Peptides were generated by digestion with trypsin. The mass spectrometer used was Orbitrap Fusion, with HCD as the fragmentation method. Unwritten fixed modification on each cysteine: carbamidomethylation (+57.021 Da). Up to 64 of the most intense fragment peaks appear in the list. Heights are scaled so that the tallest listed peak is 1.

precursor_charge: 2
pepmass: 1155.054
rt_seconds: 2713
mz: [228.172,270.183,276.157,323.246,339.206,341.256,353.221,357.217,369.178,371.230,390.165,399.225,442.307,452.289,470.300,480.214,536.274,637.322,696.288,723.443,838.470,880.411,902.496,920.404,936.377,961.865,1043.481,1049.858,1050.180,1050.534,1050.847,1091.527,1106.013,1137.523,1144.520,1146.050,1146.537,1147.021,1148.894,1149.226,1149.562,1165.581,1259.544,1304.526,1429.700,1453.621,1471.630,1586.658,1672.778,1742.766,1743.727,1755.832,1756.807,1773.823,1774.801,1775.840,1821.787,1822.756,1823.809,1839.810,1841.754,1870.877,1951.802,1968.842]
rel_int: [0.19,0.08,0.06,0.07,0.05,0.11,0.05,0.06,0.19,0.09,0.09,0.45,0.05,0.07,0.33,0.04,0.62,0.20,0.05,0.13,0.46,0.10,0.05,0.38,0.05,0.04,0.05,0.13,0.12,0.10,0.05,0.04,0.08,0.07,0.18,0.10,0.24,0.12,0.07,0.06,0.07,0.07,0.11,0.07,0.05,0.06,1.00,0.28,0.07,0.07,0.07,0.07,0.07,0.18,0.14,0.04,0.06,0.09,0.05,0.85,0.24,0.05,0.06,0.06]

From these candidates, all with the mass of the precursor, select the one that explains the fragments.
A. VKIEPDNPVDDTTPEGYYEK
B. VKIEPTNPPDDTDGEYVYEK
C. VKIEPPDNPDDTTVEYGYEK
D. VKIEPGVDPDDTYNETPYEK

D (VKIEPGVDPDDTYNETPYEK). Matched fragment ions of the b and y series: 9 for A, 9 for B, 9 for C and 22 for D.

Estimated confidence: very high, 99%
Ion assignments: b2 228.172, y2 276.157, b3-H2O 323.246, b3 341.256, internal KIE-H2O 353.221, internal PGVD 369.178, internal KIE 371.230, internal PYE 390.165, a4 442.307, b4-H2O 452.289, b4 470.300, y4 536.274, y5 637.322, b7 723.443, b8 838.470, y7 880.411, y16(2+) 920.404, y8 1043.481, y9 1144.520, prec-H2O(2+) 1146.050, prec-NH3(2+) 1146.537, b11 1165.581, y10 1259.544, b13 1429.700, y12-H2O 1453.621, y12 1471.630, y13 1586.658, b15 1672.778, b16-NH3 1756.807, b16 1773.823, y16-H2O 1821.787, y16 1839.810, b17 1870.877, y17-NH3 1951.802, y17 1968.842